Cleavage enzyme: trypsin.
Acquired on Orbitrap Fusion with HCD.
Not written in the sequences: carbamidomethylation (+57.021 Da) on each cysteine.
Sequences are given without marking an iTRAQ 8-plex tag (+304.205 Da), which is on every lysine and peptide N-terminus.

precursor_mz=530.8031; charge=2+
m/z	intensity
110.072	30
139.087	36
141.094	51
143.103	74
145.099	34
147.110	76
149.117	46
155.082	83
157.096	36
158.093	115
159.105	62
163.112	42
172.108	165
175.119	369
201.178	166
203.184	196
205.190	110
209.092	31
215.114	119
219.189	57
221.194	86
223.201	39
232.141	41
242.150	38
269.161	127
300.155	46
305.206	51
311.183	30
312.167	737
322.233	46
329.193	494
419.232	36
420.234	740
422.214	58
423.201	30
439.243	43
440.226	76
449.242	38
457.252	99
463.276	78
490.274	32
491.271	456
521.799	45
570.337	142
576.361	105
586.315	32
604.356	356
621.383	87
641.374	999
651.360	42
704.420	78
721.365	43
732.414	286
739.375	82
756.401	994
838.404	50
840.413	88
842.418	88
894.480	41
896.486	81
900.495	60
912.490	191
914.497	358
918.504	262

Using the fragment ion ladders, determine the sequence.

Neutral mass 1059.592 Da (precursor m/z 530.8031, 2+).

y-ion ladder, read starting at the C-terminus, from H2O plus a proton (19.018):
y1 175.119: +156.101 = R
y2 232.141: +57.022 = G
y3 329.193: +97.052 = P
y4 457.252: +128.059 = Q
y5 570.337: +113.085 = L/I
y6 641.374: +71.037 = A
MH+ - last y ion: 419.22 = D with the terminal +304.21

Beginning at a proton (1.007), read the b ions from the N-terminus:
b2 491.271: +490.264 = possibly A + D, or E + G, after taking off the terminal +304.21
b3 604.356: +113.085 = L/I
b4 732.414: +128.058 = Q
Subtract the last b ion from the whole peptide (MH+, less water): 310.17 = a stretch that the mass alone does not identify

The matched sequence, DALQPGR, has a theoretical mass of 1059.598 Da. Note that the steps do not separate L from I.

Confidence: almost certain
Fragment matches: 155.082 = internal PG, 158.093 = y1-NH3+, 175.119 = y1+, 215.114 = y2-NH3+, 232.141 = y2+, 242.150 = internal LQ, 311.183 = y3-H2O+, 312.167 = y3-NH3+, 329.193 = y3+, 439.243 = y4-H2O+, 440.226 = y4-NH3+, 457.252 = y4+, 491.271 = b2+, 521.799 = precursor-H2O++, 570.337 = y5+, 576.361 = a3+, 604.356 = b3+, 641.374 = y6+, 732.414 = b4+